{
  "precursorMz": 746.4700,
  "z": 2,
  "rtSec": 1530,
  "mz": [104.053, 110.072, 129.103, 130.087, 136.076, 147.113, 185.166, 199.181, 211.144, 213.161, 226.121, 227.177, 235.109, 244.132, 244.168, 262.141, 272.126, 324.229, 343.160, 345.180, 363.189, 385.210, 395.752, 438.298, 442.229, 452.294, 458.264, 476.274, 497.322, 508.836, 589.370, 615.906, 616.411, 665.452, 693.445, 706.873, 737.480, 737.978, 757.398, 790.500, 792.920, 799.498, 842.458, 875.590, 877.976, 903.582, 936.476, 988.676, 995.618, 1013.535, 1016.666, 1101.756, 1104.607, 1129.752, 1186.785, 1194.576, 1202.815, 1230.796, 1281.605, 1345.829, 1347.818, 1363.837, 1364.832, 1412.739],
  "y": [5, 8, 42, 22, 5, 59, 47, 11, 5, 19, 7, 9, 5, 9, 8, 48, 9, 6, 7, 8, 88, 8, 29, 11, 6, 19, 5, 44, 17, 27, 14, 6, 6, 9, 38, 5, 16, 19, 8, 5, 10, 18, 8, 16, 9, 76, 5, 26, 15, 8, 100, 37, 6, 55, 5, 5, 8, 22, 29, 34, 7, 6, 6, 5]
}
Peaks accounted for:
y1-H2O: 129.103
y1-NH3: 130.087
y1: 147.113
a2: 199.181
internal PI: 211.144
b2: 227.177
y2-H2O: 244.132
y2: 262.141
internal PII: 324.229
y3-H2O: 345.180
y3: 363.189
b7^2: 395.752
b8^2: 452.294
y4-H2O: 458.264
y4: 476.274
b4: 497.322
b9^2: 508.836
b11^2: 615.906
b11^2 iso1: 616.411
a6: 665.452
b6: 693.445
b7: 790.500
y7: 799.498
a8: 875.590
b8: 903.582
a9: 988.676
y9: 995.618
b9: 1016.666
a10: 1101.756
b10: 1129.752
b11: 1230.796
b12: 1345.829
Sequence: ILNRPVPIIITDK
ID confidence: secure, 99%
Alternative assignments: nothing close
PTMs: none; Calculated mass: 1490.9184 Da; Bonds covered: 9 of 12; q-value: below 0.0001; From protein: HMGL-like domain protein (DVU_0398, Q72F17); Residues: 373-385; Species: Nitratidesulfovibrio vulgaris

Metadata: The study covers Nitratidesulfovibrio vulgaris str. Hildenborough and Methanococcus maripaludis S2. The sample: material: whole cells; medium: CCMA medium, anaerobic, 37 °C; time: stationary phase. Enzyme used for proteolysis: trypsin. Mass spectrometer: Orbitrap Exploris 480. Fragmentation method: HCD.